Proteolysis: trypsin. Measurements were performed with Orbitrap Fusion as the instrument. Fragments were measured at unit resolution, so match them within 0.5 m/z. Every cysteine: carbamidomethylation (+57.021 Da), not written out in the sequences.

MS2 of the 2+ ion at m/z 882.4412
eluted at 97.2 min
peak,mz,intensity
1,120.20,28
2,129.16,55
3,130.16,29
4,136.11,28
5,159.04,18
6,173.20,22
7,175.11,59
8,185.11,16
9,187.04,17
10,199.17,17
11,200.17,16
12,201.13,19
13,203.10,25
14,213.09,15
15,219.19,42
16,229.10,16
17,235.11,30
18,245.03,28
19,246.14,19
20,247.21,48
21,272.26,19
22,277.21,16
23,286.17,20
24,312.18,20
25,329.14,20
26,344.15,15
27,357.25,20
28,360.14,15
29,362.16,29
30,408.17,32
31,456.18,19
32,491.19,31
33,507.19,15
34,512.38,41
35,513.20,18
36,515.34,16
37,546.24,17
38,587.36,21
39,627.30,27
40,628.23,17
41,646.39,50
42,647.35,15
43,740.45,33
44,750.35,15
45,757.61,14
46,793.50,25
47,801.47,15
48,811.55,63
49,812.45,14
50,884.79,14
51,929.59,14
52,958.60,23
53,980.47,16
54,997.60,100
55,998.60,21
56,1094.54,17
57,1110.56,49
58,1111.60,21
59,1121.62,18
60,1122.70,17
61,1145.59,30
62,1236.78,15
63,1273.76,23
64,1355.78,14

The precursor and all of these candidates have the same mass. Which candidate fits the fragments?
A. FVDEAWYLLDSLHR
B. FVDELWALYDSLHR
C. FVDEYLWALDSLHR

C = FVDEYLWALDSLHR.

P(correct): 99%
Fragment assignments: y_1 (175.11); y_2 (312.18); y_4 (512.38); y_5 (627.30); y_6 (740.45); y_7 (811.55); y_8 (997.60); y_9 (1110.56); y_10 (1273.76); b_2 (247.21); b_3 (362.16); b_4 (491.19); y_7-H2O (793.50); y_8-NH3 (980.47); b_2-H2O (229.10); b_3-H2O (344.15); a_2 (219.19); immonium Y (136.11); immonium W (159.04); y_4 iso1 (513.20); y_7 iso1 (812.45); y_8 iso1 (998.60); y_9 iso1 (1111.60)